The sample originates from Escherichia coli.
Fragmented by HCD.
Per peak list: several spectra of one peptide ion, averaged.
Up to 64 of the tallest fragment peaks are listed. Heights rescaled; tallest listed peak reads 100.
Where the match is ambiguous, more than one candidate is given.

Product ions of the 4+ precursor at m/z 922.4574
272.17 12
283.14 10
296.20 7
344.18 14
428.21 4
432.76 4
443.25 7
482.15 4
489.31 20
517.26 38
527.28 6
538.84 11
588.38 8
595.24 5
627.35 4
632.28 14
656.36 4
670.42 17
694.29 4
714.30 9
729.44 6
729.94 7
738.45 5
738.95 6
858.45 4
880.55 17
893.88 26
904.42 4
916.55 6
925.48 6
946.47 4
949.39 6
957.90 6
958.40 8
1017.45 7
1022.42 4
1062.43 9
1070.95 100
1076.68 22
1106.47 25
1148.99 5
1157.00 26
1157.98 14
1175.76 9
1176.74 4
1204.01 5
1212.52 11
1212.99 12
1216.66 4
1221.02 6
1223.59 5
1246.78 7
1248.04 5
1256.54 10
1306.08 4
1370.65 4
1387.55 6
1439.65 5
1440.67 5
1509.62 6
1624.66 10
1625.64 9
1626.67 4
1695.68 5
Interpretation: TELVKVPLPVVAQTAPEQPEENNADNRDN(+0.98)GGMPR
Estimated confidence: 98%
Alternatives: none found
Modified residues: deamidation on N29; Molecular formula: C155H252N46O56S; Monoisotopic mass: 3685.8006 Da; Residues whose order the peaks leave open: T1-L3, K5-V6, P7-L8, P19-D25, N26-D28, G30-M32, P33-R34
Peak labels:
272.17: y2 +PR
517.26: y5 +GGM
632.28: y6 +N(+0.98)
1017.45: y9 +NRD
893.88: y16(2+)
957.90: y17(2+) +Q
1022.42: y18(2+) +E
1070.95: y19(2+) +P
714.30: y19(3+)
1106.47: y20(2+) +A
1157.00: y21(2+) +T
1221.02: y22(2+) +Q
1256.54: y23(2+) +A
1306.08: y24(2+) +V
344.18: b3 +TEL
443.25: b4 +V
670.42: b6 +KV
880.55: b8 +PL
489.31: b9(2+) +P
1076.68: b10 +V
538.84: b10(2+)
588.38: b11(2+) +V
1246.78: b12 +A
738.45: b14(2+) +QT
949.39: y17-NH3(2+)
1062.43: y19-NH3(2+)
1212.52: y22-NH3(2+)
1248.04: y23-NH3(2+)
729.44: b14-H2O(2+)
296.20: int(PVV)
729.94: b14-H2O(2+) 13C
738.95: b14(2+) 13C
958.40: y17(2+) 13C